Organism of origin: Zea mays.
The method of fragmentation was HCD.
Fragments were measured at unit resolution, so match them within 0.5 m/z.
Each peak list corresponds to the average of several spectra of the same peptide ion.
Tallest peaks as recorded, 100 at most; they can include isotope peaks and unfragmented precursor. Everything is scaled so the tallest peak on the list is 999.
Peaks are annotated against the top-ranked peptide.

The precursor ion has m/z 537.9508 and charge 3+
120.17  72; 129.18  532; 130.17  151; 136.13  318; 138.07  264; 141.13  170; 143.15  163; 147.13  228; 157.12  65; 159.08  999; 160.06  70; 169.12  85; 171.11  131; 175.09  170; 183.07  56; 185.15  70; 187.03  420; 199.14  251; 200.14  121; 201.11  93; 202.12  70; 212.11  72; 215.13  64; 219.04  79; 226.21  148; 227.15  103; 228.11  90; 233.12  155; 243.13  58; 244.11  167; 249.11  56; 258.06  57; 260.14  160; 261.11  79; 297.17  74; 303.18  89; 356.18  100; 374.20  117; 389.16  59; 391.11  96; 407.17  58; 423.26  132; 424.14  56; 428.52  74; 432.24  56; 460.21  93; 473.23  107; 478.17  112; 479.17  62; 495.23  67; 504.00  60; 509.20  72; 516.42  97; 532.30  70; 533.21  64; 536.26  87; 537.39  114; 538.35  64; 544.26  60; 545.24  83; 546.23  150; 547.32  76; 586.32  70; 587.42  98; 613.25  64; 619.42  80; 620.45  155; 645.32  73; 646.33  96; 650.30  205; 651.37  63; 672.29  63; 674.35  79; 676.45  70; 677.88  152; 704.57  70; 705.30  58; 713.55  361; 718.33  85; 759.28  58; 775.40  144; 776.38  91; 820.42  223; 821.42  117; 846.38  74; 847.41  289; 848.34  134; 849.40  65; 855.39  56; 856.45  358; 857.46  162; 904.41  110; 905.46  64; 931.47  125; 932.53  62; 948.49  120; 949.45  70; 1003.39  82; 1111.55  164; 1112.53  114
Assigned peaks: 159.08 = a2, 129.18 = y1-H2O, 187.03 = b2, 713.55 = y12++, 136.13 = imm(Y), 147.13 = y1, 820.42 = y7, 650.30 = y5, 1111.55 = y9, 260.14 = y2, 620.45 = y10++, 677.88 = y11++, 423.26 = y3, 931.47 = y8-NH3, 948.49 = y8, 821.42 = y7 M+1, 1112.53 = y9 M+1, 212.11 = y3++, 949.45 = y8 M+1, 651.37 = y5 M+1, 932.53 = y8-NH3 M+1, 243.13 = y2-NH3, 258.06 = b3
Sequence: DAADKYQGLNLYLK
ID confidence: secure, 99%
Mods: none; Chemical formula: C73H114N18O23; Theoretical neutral mass: 1610.8304 Da; Matched intensity: 39%; Order taken from the database: D1-A2, G8-L9, N10-L11